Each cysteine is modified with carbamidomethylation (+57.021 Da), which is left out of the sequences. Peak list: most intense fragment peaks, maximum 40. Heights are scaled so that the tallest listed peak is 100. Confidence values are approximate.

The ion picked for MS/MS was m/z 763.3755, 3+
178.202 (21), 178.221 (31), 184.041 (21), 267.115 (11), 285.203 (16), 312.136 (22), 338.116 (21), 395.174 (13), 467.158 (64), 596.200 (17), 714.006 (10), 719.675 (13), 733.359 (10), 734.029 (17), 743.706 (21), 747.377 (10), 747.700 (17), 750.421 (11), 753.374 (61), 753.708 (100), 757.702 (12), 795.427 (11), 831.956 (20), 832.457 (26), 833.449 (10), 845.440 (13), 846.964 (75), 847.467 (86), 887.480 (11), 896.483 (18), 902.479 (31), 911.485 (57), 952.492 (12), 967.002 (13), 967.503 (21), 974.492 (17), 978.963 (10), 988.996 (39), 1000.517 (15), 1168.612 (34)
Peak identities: 1000.517 -> y10+ | 1168.612 -> y12+ | 846.964 -> y17++ | 911.485 -> y18++ | 285.203 -> b2+ | 467.158 -> b3+ | 596.200 -> b4+ | 902.479 -> y18-H2O++ | 757.702 -> precursor-NH3+++ | 847.467 -> y17++ isotope
Likeliest peptide: KREEAPSLRPAPPPISGGGYR, carrying an iron(III) ion in place of three protons (+52.911 Da) at an undetermined site
Certainty: 40%
Precursor neutral mass: 2287.105 Da

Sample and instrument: Sample species: Macaca mulatta. The sample: material: depleted plasma; health: cortical injury of primary motor cortex; time: 14 days after injury (before second infusion). Proteins were subjected to digestion with trypsin. Setup: Orbitrap Fusion Lumos, HCD.